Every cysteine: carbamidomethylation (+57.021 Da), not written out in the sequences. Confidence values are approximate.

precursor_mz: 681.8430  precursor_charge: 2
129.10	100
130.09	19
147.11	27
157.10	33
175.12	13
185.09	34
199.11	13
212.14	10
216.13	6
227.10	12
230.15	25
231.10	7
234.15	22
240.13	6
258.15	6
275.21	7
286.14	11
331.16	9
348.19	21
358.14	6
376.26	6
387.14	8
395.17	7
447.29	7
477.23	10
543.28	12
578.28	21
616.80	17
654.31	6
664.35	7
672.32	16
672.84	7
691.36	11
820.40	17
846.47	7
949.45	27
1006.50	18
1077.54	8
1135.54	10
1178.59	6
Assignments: y1 = 147.11 | y2 = 234.15 | y3 = 348.19 | y4 = 477.23 | y5 = 578.28 | y6 = 691.36 | y7 = 820.40 | y8 = 949.45 | y9 = 1077.54 | y10 = 1178.59 | b2 = 185.09 | b3 = 286.14 | b5 = 543.28 | b6 = 672.32 | y1-H2O = 129.10 | y1-NH3 = 130.09 | y2-H2O = 216.13 | y3-NH3 = 331.16 | y11-NH3^2 = 616.80 | b6-H2O = 654.31 | a2 = 157.10 | a3 = 258.15 | precursor-H2O^2 = 672.84 | int(TK-H2O) = 212.14 | int(TK) = 230.15 | int(TE) = 231.10
Possible sequences:
- [Delta:H(2)C(2)]-SATKEEITENSK (prob. 0.90)
Calculated mass: 1361.6674 Da | Mass error: +2.9 ppm | Matched intensity: 80% | Protein: Membrane protein, putative (TDE_0176, Q73RB5) | Position in protein: 92-103 | Protein's organism: Treponema denticola | Residues the ladder does not order: S1-A2

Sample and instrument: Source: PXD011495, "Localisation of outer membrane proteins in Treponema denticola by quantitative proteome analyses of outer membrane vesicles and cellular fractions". Source species: Treponema denticola ATCC 35405. The sample: strain: ATCC 35405. Enzyme used for proteolysis: trypsin. The mass spectrometer was Q Exactive.